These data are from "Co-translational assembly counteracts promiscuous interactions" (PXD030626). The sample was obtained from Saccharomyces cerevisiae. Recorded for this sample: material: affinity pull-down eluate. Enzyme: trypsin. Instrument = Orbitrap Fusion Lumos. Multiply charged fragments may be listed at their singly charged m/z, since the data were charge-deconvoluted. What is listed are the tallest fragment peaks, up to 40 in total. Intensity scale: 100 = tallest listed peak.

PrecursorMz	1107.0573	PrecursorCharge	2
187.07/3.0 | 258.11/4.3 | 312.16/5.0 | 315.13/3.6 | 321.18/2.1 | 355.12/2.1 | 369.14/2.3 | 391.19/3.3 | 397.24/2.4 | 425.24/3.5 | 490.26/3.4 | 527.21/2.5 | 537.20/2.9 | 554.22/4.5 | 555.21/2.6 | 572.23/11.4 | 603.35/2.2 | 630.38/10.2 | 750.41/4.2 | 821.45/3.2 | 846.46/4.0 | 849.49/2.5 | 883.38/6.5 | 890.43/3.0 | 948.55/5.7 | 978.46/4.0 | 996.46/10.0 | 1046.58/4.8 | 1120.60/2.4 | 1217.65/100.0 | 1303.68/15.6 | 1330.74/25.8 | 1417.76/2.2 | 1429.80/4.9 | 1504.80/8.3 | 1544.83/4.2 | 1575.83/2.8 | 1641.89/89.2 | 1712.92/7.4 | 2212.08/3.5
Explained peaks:
391.19,y3 +SER
490.26,y4 +V
603.35,y5 +I
750.41,y6 +F
849.49,y7 +V
948.55,y8 +V
1120.60,y10 +GD
1217.65,y11 +P
1330.74,y12 +I
1429.80,y13 +V
1544.83,y14 +D
1641.89,y15 +P
821.45,y15++
1712.92,y16 +A
187.07,b2 +GE
258.11,b3 +A
572.23,b6 +DQA
883.38,b9 +PDV
996.46,b10 +I
355.12,b4-H2O
554.22,b6-H2O
555.21,b6-NH3
978.46,b10-H2O
312.16,int(PDV)
315.13,int(ADQ)
425.24,int(PDVI)
Interpretation: GEADQAPDVIPGDVVFIVSER [secure]
PTMs: none
Elemental formula: C97H153N25O34
Calculated mass: 2212.1012 Da
Cleavages seen: 15 of 20
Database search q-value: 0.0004
Protein match: Mitochondrial protein import protein MAS5 (YDJ1, P25491)
Taxon: Saccharomyces cerevisiae
Order taken from the database: G1-E2, D4-Q5, G12-D13, S19-R21